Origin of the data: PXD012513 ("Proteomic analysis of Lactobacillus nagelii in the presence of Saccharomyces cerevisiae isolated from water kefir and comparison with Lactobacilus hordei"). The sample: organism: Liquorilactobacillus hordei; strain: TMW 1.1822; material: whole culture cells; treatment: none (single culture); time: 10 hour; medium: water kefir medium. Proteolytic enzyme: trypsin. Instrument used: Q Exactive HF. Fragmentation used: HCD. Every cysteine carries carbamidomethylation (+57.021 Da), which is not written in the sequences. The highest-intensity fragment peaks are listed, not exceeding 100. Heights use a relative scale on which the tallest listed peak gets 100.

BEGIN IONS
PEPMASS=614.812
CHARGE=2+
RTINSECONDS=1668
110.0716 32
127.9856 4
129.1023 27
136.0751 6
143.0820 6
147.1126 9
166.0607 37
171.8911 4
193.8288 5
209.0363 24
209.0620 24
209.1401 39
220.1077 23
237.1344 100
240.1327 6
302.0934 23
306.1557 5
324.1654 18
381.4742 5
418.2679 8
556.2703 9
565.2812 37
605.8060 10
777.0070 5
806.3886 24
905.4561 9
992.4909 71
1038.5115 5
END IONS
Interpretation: VHSVSEGN(+0.98)GTLK [95%]
Modified residues: deamidation on N8 | Molecular formula: C51H85N15O20 | Bond coverage: 6 of 11 | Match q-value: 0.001 | Protein: Tryptophan synthase beta chain (trpB, A0A3S6QVV3) | Taxon: Liquorilactobacillus hordei | Order not shown by the fragments: S5-N8, G9-L11
Peak assignments:
237.1344 b2
992.4909 y10
209.1401 a2
565.2812 y11²⁺
110.0716 imm H
129.1023 y1-H2O
806.3886 y8
324.1654 b3
605.8060 precursor-H2O²⁺
556.2703 y11-H2O²⁺
147.1126 y1
905.4561 y9
418.2679 y4
306.1557 b3-H2O